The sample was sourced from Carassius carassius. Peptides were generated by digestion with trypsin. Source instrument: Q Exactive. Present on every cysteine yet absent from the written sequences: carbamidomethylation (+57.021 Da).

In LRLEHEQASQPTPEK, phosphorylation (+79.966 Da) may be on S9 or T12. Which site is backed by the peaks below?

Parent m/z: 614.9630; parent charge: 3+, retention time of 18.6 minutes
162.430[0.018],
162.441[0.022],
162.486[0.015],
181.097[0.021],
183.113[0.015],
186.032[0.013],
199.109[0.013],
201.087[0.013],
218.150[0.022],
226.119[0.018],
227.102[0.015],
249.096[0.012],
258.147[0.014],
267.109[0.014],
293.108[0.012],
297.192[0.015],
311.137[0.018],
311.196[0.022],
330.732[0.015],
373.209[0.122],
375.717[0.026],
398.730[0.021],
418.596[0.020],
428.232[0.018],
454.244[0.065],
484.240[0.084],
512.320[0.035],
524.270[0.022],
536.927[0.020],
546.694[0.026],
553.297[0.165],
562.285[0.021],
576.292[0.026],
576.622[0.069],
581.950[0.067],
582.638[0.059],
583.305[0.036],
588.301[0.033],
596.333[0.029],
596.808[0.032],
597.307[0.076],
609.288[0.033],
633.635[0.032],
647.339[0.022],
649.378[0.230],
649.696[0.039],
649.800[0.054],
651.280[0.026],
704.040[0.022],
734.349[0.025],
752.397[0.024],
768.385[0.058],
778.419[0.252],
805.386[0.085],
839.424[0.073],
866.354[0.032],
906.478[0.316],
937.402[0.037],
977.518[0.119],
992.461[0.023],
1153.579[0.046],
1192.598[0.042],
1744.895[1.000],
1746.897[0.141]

Checked against b(10)^2+ at 596.808, y(5) at 651.280 and b(10) at 1192.598: T12 fits, no fit for S9. The position is T12, as in LRLEHEQASQPT(+79.97)PEK.

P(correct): 0.99
Peaks accounted for: 199.109 = internal PE-CO, 226.119 = internal QP, 227.102 = internal PE, 249.096 = internal EH-H2O, 258.147 = y(2)-H2O, 267.109 = internal EH, 373.209 = y(3), 484.240 = y(9)-H3PO4^2+, 512.320 = b(4), 524.270 = b(9)-NH3^2+, 553.297 = y(5)-H3PO4, 588.301 = b(10)-NH3^2+, 596.808 = b(10)^2+, 609.288 = precursor-NH3^3+, 649.378 = b(5), 651.280 = y(5), 768.385 = y(7)-H3PO4, 778.419 = b(6), 839.424 = y(8)-H3PO4, 866.354 = y(7), 906.478 = b(7), 937.402 = y(8), 977.518 = b(8), 1192.598 = b(10)